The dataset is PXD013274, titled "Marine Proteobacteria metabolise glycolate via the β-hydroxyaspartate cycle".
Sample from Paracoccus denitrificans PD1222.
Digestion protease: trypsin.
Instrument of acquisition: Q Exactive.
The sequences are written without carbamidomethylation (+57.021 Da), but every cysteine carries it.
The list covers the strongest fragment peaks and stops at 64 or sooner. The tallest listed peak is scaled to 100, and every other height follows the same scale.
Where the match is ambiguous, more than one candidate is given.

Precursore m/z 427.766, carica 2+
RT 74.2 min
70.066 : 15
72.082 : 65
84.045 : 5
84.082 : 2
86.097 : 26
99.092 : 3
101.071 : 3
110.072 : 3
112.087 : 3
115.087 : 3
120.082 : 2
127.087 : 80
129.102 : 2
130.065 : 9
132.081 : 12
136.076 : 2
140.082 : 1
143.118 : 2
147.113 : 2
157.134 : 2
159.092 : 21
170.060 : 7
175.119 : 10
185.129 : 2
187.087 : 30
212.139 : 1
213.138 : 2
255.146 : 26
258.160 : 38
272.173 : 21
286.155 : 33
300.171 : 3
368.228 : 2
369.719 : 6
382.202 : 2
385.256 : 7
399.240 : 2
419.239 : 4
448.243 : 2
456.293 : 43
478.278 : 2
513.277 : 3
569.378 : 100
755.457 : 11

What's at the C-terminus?
Arginine, R.

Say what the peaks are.
175.119 [y1], 272.173 [y2], 385.256 [y3], 456.293 [y4], 569.378 [y5], 755.457 [y6], 286.155 [b2], 399.240 [b3], 255.146 [y2-NH3], 368.228 [y3-NH3], 369.719 [y6-NH3^2+], 258.160 [a2], 157.134 [internal-LA-CO], 185.129 [internal-LA], 300.171 [internal-WL], 70.066 [imm(P)], 72.082 [imm(V)], 86.097 [imm(L/I)], 112.087 [imm(R-NH3)], 159.092 [imm(W)]

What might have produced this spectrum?
VWLAIPR
Probability correct: 99%